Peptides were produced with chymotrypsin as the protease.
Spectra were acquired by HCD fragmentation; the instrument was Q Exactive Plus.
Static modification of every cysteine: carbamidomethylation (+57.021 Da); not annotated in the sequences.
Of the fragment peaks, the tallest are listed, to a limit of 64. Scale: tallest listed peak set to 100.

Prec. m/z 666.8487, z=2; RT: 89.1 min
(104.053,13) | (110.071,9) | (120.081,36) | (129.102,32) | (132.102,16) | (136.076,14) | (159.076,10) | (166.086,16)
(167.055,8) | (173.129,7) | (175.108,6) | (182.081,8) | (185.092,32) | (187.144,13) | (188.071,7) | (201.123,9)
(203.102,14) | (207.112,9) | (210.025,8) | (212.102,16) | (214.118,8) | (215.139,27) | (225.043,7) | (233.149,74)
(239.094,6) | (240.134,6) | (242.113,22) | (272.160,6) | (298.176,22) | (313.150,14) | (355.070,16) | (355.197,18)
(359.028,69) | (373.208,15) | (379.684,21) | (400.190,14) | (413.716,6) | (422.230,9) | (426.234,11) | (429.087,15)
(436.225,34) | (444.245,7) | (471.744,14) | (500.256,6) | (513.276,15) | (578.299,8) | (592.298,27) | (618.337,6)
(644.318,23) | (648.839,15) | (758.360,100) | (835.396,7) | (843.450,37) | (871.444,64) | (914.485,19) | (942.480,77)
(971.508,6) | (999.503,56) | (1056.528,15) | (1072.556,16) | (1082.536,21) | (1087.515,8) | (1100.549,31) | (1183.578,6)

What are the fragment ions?
132.102 → y(1)+ +L
233.149 → y(2)+ +T
400.190 → b(3)+ +RQD
513.276 → b(4)+ +L
644.318 → b(5)+ +M
758.360 → b(6)+ +N
379.684 → b(6)++
871.444 → b(7)+ +I
436.225 → b(7)++
942.480 → b(8)+ +A
471.744 → b(8)++
999.503 → b(9)+ +G
500.256 → b(9)++
1100.549 → b(10)+ +T
215.139 → y(2)-H2O+
373.208 → y(4)-H2O+
444.245 → y(5)-H2O+
1082.536 → b(10)-H2O+
1183.578 → b(11)-H2O+
592.298 → b(11)-H2O++
843.450 → a(7)+
914.485 → a(8)+
971.508 → a(9)+
1072.556 → a(10)+
159.076 → int(GT)
175.108 → int(TT-CO)
185.092 → int(TT-H2O)
203.102 → int(TT)
104.053 → imm M

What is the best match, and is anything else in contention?
RQDLMNIAGTTL [99%]

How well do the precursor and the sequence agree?
Error -2.9 ppm vs. calculated m/z 666.8506.

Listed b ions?
b3, b4, b5, b6, b7, b8, b9 and b10.

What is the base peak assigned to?
The signal at m/z 758.360 is annotated b(6)+: the first 6 residues (RQDLMN), charge 1+.